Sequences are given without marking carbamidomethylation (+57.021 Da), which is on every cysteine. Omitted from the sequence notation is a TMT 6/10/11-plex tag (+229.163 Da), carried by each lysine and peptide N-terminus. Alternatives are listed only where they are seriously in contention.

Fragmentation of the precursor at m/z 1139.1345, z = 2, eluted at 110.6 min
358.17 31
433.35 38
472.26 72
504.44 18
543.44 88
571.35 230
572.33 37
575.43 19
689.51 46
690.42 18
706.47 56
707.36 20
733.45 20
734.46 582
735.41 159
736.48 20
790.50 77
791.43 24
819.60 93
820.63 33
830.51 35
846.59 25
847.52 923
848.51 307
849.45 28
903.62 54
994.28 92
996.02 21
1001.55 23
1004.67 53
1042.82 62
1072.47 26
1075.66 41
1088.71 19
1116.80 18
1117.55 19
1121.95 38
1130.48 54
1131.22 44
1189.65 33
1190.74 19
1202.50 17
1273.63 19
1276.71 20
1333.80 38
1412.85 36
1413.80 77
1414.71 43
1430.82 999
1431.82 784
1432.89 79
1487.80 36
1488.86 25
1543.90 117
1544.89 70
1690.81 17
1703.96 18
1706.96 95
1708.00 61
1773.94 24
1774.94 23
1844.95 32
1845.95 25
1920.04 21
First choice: QNVYIPGSNATLTNAAGK - near certain
PTMs: only the fixed ones
Elemental formula: C94[13C]8H167N25[15N]2O31
Calculated mass: 2276.2530 Da
Error: +0.6 ppm
Intensity explained: 90%
Order taken from the database: G17-K18
Fragment assignments: 433.35 (y2), 504.44 (y3), 575.43 (y4), 689.51 (y5), 790.50 (y6), 903.62 (y7), 1004.67 (y8), 1075.66 (y9), 1189.65 (y10), 1276.71 (y11), 1333.80 (y12), 1430.82 (y13), 1543.90 (y14), 1706.96 (y15), 1920.04 (y17), 358.17 (b1), 472.26 (b2), 571.35 (b3), 734.46 (b4), 847.52 (b5), 1001.55 (b7), 1088.71 (b8), 1273.63 (b10), 1487.80 (b12), 1773.94 (b15), 1844.95 (b16), 1412.85 (y13-H2O), 1413.80 (y13-NH3), 830.51 (b5-NH3), 543.44 (a3), 706.47 (a4), 819.60 (a5), 572.33 (b3 M+1), 690.42 (y5 M+1), 735.41 (b4 M+1), 791.43 (y6 M+1), 848.51 (b5 M+1), 1190.74 (y10 M+1), 1414.71 (y13-NH3 M+1), 1431.82 (y13 M+1), 1488.86 (b12 M+1), 1544.89 (y14 M+1), 1708.00 (y15 M+1), 1774.94 (b15 M+1), 1845.95 (b16 M+1)

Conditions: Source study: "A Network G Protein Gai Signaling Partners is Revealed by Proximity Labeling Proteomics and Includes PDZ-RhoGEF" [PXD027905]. In terms of species, the sample is from Homo sapiens. The peptides result from digestion with trypsin. Note that the data were acquired on Orbitrap Fusion with CID fragmentation. Fragment m/z values are accurate only to about 0.5.